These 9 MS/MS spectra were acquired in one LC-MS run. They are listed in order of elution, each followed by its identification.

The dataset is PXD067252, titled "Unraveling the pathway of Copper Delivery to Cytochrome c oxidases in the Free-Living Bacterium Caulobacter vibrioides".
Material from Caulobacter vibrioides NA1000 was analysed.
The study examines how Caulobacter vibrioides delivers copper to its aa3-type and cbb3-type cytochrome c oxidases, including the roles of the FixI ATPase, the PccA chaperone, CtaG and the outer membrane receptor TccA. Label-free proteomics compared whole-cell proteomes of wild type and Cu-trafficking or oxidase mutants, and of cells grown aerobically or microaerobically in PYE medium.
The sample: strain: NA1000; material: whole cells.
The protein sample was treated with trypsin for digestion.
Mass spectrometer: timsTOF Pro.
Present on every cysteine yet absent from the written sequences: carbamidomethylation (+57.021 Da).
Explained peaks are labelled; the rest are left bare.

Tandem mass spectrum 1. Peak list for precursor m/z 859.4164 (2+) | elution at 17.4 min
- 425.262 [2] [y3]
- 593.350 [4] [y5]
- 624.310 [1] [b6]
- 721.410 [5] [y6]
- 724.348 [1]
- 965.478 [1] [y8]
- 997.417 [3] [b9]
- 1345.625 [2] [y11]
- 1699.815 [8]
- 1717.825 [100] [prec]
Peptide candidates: {"LSATNHEEDQPAHLR": 0.90}

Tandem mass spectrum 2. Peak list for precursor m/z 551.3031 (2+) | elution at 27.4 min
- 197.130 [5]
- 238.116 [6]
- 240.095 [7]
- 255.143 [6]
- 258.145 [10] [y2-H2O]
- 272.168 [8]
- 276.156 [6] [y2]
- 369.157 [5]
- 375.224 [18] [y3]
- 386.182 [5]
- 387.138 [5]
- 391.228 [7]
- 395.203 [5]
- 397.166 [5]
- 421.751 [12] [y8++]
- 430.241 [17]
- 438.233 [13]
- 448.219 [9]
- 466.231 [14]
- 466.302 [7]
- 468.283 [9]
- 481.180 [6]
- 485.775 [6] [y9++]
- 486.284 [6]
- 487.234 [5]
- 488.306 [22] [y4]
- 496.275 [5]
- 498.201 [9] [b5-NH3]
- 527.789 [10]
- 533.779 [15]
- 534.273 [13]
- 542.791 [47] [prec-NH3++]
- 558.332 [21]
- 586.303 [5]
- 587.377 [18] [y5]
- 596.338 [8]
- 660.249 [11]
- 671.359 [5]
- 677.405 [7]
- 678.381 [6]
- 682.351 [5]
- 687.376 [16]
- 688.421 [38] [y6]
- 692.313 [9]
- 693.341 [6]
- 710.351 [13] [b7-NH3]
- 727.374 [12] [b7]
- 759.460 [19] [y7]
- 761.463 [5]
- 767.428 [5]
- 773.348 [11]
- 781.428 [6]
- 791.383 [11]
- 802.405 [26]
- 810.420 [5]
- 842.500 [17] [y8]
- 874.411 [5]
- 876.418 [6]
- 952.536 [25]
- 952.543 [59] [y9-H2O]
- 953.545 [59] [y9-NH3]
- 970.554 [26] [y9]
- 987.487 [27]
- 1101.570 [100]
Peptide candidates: {"MQT[Dehydrated]ATVLVEK": 0.90}

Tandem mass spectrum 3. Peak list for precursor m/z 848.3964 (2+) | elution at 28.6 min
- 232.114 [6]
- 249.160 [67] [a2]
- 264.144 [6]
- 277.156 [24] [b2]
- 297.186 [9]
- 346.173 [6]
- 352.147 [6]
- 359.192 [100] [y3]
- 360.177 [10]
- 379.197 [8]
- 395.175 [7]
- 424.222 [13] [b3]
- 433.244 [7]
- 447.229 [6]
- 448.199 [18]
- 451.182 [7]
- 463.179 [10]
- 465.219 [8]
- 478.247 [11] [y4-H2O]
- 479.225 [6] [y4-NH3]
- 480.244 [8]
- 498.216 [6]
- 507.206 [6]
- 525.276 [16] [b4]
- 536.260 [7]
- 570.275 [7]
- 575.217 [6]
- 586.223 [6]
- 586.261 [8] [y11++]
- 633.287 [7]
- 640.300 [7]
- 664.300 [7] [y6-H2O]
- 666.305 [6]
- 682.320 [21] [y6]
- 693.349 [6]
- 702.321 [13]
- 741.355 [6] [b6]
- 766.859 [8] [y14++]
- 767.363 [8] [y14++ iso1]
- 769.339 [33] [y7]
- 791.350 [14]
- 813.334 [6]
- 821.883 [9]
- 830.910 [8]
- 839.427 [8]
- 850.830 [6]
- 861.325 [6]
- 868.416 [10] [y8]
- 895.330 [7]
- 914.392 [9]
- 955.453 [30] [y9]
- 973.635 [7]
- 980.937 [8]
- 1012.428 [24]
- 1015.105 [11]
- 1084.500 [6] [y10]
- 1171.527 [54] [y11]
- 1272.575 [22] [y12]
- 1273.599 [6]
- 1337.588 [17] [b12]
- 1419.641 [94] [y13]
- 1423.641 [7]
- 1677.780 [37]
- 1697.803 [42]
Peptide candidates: {"YIFTSESVSEGHPDK": 0.99}

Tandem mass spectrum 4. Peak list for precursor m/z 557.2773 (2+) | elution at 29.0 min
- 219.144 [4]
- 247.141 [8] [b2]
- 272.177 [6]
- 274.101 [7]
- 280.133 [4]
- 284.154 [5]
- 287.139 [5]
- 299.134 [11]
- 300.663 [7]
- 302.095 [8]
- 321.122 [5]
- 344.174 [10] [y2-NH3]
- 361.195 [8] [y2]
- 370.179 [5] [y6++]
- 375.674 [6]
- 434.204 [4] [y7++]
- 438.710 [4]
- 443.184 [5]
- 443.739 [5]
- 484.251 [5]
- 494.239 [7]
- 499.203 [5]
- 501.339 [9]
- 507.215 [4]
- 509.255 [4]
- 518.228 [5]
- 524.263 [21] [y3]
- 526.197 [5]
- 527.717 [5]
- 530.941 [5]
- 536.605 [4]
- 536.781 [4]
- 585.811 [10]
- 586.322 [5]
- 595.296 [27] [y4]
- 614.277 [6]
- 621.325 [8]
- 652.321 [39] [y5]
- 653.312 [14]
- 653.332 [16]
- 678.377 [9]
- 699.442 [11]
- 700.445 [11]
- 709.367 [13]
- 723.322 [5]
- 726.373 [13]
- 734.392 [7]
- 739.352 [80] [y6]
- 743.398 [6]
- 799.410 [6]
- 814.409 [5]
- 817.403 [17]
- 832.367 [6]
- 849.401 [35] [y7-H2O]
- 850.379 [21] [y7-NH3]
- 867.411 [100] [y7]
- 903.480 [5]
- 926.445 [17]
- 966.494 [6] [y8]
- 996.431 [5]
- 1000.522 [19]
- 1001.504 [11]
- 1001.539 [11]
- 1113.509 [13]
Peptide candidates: {"FVQSGAYWR": 0.99}

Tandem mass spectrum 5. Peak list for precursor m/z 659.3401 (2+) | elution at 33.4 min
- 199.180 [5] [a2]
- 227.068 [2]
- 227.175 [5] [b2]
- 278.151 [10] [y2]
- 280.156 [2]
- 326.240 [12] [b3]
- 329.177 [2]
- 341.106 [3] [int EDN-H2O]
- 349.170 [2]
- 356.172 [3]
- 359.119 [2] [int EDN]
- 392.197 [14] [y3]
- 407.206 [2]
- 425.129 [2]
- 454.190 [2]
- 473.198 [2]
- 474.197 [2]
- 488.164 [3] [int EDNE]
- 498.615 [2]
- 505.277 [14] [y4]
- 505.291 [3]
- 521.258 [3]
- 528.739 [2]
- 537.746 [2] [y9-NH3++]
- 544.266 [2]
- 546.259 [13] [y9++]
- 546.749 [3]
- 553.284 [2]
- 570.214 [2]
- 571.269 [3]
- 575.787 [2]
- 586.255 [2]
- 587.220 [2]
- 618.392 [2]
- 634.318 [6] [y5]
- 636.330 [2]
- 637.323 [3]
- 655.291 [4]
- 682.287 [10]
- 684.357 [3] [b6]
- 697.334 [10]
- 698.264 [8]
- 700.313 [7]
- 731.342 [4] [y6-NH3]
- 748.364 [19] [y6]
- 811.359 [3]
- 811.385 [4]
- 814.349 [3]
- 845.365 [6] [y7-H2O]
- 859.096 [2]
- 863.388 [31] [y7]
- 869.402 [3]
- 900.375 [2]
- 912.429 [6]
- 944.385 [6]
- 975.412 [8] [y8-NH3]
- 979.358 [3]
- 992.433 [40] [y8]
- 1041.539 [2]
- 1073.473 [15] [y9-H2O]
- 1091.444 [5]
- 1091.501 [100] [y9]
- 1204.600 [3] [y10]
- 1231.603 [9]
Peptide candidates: {"LIVEDNELNMK": 0.99}

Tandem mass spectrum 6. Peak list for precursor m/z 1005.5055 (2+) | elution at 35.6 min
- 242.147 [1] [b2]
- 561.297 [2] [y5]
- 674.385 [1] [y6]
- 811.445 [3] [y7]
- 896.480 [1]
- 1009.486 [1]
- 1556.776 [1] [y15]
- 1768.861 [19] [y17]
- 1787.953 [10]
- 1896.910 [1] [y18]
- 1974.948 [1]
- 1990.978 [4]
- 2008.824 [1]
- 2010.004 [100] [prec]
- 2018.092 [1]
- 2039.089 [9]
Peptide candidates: {"IQPDNGGGDVFVHISAVER": 0.90}

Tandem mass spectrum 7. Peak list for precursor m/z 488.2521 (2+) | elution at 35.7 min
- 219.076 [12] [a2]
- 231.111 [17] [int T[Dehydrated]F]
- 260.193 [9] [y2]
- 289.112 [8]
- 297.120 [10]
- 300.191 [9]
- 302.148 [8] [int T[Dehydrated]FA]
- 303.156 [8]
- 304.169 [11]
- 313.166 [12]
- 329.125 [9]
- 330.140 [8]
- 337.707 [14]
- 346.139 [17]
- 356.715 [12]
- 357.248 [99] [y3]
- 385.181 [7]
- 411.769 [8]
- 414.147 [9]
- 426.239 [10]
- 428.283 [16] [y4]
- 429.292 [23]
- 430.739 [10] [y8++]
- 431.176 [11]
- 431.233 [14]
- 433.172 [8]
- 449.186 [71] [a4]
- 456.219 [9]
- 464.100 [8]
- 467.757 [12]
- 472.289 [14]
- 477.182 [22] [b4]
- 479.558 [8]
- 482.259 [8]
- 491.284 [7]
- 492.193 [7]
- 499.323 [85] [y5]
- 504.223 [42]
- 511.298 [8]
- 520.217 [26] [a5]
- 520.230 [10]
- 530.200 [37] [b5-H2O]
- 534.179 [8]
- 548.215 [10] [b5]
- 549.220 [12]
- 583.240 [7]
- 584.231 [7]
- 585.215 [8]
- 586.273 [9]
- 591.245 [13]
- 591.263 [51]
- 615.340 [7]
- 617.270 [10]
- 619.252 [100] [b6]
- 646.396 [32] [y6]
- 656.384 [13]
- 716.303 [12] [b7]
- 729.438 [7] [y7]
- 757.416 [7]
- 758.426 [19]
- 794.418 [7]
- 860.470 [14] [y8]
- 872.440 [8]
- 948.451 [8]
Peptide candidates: {"DMT[Dehydrated]FAAPLK": 0.85, "D[Dehydrated]MTFAAPLK": 0.05}
The site of the modification is ambiguous.

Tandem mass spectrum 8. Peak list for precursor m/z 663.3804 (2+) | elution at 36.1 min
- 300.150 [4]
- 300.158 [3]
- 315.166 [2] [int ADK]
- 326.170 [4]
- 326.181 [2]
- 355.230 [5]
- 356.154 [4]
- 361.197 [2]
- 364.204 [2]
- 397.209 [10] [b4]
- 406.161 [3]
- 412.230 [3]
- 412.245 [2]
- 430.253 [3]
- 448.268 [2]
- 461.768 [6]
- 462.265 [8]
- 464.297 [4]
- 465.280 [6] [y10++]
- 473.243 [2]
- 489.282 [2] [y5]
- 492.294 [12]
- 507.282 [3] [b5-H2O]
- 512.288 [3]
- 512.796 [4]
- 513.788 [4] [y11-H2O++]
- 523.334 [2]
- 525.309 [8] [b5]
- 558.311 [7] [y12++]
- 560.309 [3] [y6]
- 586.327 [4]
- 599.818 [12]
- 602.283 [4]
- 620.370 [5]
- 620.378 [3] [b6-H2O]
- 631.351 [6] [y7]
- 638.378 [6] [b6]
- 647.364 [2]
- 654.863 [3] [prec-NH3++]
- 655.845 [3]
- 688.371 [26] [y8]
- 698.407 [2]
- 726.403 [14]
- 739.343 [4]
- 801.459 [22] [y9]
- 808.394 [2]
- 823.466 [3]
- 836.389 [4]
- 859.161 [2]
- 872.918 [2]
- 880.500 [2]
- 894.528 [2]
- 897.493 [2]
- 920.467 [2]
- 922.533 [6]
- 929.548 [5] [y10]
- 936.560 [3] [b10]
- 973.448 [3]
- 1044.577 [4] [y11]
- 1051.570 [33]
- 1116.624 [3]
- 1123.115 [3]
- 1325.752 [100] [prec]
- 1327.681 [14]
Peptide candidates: {"PLADKLGAAVGASR": 0.99}

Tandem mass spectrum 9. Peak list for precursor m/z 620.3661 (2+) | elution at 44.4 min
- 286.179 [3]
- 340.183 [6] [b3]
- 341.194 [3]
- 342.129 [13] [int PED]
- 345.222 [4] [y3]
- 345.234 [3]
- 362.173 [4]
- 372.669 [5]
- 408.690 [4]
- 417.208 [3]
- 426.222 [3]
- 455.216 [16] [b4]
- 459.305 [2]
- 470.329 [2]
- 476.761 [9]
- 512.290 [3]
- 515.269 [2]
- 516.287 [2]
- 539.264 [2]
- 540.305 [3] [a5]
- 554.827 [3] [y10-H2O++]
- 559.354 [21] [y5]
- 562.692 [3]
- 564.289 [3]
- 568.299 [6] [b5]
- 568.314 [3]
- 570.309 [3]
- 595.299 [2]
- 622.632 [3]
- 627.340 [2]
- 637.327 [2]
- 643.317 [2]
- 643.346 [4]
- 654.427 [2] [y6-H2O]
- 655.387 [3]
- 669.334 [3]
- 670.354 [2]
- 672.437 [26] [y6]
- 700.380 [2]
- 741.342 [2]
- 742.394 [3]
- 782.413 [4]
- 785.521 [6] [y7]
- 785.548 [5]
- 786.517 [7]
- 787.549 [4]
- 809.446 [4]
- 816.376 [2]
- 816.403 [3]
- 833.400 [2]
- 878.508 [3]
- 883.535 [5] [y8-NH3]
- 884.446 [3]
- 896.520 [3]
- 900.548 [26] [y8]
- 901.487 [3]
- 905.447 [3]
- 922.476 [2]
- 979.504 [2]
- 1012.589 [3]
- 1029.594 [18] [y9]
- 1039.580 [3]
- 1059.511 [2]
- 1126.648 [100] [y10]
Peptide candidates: {"LPEDILTLVAR": 0.99}